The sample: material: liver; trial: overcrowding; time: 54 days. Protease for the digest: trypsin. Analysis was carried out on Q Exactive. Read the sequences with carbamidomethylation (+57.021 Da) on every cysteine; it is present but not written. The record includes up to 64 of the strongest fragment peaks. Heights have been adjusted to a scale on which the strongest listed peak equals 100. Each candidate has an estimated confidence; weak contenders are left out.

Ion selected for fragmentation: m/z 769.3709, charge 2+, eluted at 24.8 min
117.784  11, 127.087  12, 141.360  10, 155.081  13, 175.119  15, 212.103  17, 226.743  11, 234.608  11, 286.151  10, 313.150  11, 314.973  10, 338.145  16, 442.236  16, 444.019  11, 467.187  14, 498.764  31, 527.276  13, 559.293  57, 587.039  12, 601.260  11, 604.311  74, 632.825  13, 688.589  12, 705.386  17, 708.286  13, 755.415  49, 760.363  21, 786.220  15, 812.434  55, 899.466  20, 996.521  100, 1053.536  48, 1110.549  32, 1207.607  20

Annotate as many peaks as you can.
y1 +R	175.12
y6	559.29
y8 +PV	755.42
y9 +G	812.43
y10 +S	899.47
y11 +P	996.52
y11++	498.76
y12 +G	1053.54
y12++	527.28
y13 +G	1110.55
y14 +P	1207.61
y14++	604.31
y15++ +G	632.83
y3-NH3	286.15
b6-H2O	467.19
b9-H2O	708.29
prec-H2O++	760.36
internal GP-CO	127.09
internal GP	155.08
internal GPG	212.10

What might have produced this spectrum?
GESGPGGPSGPVGQAGAR
Reliability: 99%

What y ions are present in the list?
y1, y6, y8, y9, y10, y11, y12, y13, y14 and y15.